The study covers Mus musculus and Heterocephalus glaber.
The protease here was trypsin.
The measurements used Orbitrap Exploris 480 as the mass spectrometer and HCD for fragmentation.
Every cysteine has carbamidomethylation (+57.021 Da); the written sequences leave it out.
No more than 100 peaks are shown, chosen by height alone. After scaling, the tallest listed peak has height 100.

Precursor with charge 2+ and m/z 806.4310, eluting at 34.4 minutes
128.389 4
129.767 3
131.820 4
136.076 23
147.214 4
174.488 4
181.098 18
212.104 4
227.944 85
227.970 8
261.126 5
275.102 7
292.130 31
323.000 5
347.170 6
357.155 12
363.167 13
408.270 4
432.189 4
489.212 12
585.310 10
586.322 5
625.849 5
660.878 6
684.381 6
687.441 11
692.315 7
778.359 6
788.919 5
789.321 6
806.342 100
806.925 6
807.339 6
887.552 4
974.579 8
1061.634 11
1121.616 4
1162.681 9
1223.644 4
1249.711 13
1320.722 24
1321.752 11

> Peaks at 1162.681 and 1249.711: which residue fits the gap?
Delta = 87.030; match: serine (S) (residue mass 87.032).

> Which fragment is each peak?
136.076 is Y immonium, 275.102 is b2-17, 292.130 is b2, 363.167 is b3, 432.189 is b4-18, 660.878 is y13(2+), 687.441 is y6, 887.552 is y8, 974.579 is y9, 1061.634 is y10, 1162.681 is y11, 1223.644 is b12, 1249.711 is y12, 1320.722 is y13

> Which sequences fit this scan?
YQASTSSTVGKLLEK - firm

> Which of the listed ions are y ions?
y6, y8, y9, y10, y11, y12 and y13.

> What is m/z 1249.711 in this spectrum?
For m/z 1249.711, the assignment is y12: the last 12 residues (STSSTVGKLLEK), charge 1+.